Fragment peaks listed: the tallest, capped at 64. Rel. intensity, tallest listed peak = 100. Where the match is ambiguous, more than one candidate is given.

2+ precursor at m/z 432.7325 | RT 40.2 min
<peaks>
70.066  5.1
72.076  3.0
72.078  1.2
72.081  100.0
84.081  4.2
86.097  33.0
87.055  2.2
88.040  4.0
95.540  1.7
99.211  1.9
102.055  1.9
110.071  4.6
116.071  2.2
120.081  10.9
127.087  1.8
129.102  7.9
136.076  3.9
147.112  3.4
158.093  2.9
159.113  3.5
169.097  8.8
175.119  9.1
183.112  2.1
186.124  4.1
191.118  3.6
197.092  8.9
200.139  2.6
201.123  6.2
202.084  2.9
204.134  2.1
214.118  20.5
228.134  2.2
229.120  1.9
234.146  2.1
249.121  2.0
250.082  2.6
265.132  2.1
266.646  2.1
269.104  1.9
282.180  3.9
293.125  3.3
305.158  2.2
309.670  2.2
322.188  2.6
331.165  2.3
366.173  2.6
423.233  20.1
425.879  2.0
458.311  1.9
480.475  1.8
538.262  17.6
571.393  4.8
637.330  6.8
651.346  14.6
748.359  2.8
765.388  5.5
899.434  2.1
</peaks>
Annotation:
175.119  y1+
322.188  y2+
423.233  y3+
538.262  y4+
651.346  y5+
765.388  y6+
214.118  b2+
158.093  y1-NH3+
305.158  y2-NH3+
748.359  y6-NH3+
197.092  b2-NH3+
186.124  a2+
200.139  internal NL-CO
201.123  internal LD-CO
228.134  internal NL
229.120  internal LD
249.121  internal TF
72.081  imm(V)
86.097  imm(L/I)
87.055  imm(N)
88.040  imm(D)
120.081  imm(F)
Best hit: VNLDTFR (secure, 99%)
Modified residues: none
Formula: C38H61N11O12
Calculated mass: 863.4501 Da
Matched intensity: 71%
Precursor neutral mass: 863.450 Da
Residues the ladder does not order: none

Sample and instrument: Organism(s): Maribacter sp. MAR_2009_72. The sample: strain: MAR_2009_72 (DSM 29384); material: cells; medium: HaHa_100V with 0.3 g/L casamino acids; treatment: galactose; dose: 2 g/L; time: harvest at OD600 0.25. Cleavage enzyme: trypsin. The instrument was Q Exactive HF, and the fragmentation method was HCD.